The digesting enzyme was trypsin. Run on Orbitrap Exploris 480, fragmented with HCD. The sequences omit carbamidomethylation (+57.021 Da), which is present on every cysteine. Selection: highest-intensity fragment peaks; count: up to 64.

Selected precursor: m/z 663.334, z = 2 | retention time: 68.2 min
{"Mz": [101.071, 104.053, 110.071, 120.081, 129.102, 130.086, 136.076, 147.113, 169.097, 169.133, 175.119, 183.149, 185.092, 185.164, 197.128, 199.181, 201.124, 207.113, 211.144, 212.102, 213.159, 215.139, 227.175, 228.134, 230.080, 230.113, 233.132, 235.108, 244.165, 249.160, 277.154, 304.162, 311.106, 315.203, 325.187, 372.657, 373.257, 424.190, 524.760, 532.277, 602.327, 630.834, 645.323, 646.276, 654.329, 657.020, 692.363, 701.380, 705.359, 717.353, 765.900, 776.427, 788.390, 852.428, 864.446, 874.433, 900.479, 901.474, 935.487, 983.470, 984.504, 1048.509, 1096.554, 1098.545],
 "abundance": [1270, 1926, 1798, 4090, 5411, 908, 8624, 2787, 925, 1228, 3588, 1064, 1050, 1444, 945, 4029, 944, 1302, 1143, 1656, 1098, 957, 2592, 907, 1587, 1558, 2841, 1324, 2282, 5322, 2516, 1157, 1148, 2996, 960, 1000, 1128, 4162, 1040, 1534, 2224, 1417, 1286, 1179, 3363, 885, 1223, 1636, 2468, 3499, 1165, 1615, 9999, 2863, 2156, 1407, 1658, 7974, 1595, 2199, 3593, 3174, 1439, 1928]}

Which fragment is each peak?
101.071 [a_1], 104.053 [imm. M], 120.081 [imm. F], 129.102 [y_1-H2O], 130.086 [y_1-NH3], 147.113 [y_1], 201.124 [y_2-NH3], 212.102 [b_2-H2O], 230.113 [b_2], 315.203 [y_3], 325.187 [b_3-H2O], 654.329 [p-H2O 2+], 705.359 [y_7], 852.428 [y_8], 983.470 [y_9], 1096.554 [y_10]

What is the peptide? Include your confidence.
QTIMFSATMPAK
Certainty: good
Probably co-isolated: LYM[Oxidation]IADNDVVR [z=2] - 175.119 [y_1], 277.154 [b_2], 373.257 [y_3], 424.190 [b_3], 602.327 [y_5], 717.353 [y_6], 788.390 [y_7], 901.474 [y_8], 1048.509 [y_9]